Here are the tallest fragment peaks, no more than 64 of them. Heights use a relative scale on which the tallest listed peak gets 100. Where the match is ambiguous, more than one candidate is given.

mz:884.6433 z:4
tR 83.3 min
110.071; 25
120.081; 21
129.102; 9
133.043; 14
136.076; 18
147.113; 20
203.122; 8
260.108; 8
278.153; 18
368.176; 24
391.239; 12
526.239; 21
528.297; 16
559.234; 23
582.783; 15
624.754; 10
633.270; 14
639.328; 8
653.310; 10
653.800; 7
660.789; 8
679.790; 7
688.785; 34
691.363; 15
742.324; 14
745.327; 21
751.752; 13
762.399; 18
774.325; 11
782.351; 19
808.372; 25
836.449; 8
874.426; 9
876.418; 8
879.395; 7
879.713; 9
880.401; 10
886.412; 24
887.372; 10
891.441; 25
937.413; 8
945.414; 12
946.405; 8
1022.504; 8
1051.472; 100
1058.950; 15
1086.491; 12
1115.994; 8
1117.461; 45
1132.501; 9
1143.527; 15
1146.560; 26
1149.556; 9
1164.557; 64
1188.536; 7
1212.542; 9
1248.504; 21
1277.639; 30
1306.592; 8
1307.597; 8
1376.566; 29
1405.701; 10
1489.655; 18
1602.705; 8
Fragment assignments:
- 1146.560: y9
- 110.071: Imm-H
- 120.081: Imm-F
- 147.113: y1
- 278.153: y2
- 136.076: Imm-Y
- 1058.950: b19 2+
- 742.324: b13 2+
- 133.043: Imm-C(cam)
- 129.102: y1-H2O
- 1307.597: y10 iso1
- 660.789: b12 2+
- 1306.592: y10
- 653.800: y10 2+
Candidates:
1) HSGWDPEHGGLFYFQDADGLC(+57.02)PTQLEWNMK, 90%
Formula: C159H219N41O48S2 | Precursor error: +1.2 ppm | Matched intensity: 19% | Bonds covered: 7 of 29 | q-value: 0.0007 | Protein match: N-acylglucosamine 2-epimerase (Renbp, P82343) | Position in protein: 282-311 | Species: Mus musculus

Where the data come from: Organism: Mus musculus. The study asks how loss of TNFα in muscle affects myoblast differentiation and which proteins in the TNFα pathway change. Primary myoblasts from floxed control and TNFα conditional knockout mice were differentiated for 2 days, and their nuclear and cytoplasmic proteins were profiled separately. Experimental condition: material: primary myoblasts; genotype: floxed control (Tnf flox); time: 2 days differentiation; extract: cytoplasmic protein fraction. Protein cleavage by trypsin. MS/MS on Orbitrap Exploris 480, fragmentation by HCD.